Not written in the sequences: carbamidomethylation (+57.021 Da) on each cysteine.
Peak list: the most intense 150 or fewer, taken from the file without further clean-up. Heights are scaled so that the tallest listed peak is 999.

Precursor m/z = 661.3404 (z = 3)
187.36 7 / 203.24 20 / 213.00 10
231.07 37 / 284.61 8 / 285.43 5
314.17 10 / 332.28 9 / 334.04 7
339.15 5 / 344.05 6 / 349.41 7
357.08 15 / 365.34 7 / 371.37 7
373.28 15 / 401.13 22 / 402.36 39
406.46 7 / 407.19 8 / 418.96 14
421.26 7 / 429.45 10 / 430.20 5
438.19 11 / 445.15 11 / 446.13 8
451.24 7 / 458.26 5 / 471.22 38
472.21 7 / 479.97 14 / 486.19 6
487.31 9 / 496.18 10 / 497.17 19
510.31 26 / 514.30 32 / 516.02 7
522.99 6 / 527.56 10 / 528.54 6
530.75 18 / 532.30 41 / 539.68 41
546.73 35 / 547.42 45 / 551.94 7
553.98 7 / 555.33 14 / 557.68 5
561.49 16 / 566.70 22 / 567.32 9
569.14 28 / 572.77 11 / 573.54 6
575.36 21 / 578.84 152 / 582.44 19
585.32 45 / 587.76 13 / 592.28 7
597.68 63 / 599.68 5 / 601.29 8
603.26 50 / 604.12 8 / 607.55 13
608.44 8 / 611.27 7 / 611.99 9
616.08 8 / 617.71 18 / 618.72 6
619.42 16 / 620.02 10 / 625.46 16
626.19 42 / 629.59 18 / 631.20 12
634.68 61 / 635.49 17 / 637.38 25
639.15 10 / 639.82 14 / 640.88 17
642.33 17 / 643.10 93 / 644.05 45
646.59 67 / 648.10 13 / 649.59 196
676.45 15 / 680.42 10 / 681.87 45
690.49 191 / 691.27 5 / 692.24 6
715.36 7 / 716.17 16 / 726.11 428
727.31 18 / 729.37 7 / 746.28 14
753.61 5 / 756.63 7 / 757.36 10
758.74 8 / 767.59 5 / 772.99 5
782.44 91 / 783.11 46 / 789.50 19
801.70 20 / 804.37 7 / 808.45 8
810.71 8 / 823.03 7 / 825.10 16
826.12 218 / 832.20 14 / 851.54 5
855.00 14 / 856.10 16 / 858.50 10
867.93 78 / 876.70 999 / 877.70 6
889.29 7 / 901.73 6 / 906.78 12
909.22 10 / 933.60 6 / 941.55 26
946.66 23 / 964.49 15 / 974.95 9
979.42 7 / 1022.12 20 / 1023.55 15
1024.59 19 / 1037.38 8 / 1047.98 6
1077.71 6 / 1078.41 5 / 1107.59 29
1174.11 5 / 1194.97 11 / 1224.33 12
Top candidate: TETSLAWDHPESLIGVAR
Probability correct: 99%
Chemical formula: C87H136N24O29 | Intensity explained: 54% | Protein match: Cystathionine beta-synthase, putative (Tb11.02.5400, Q384R5) | Location: 123-140 | Precursor neutral mass: 1980.999 Da | Stretches of unproven order: T1-E2, W7-D8, P10-I14, G15-R18
Fragment matches: 203.24 a2, 231.07 b2, 401.13 b4-H2O, 402.36 y4, 471.22 y9 2+, 514.30 b5-H2O, 532.30 b5, 539.68 y10 2+, 575.36 a6, 578.84 y16-H2O 3+, 585.32 b6-H2O, 603.26 b6, 604.12 b6 iso1, 690.49 y12 2+, 726.11 y13 2+, 782.44 y14 2+, 826.12 y15 2+, 876.70 y16 2+, 941.55 y9

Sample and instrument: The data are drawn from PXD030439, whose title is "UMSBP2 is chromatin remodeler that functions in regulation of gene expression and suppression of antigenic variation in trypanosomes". Organism: Trypanosoma brucei. Protease used: trypsin. Instrument: LTQ Orbitrap, CID. Expect fragment mass errors of up to 0.5 m/z.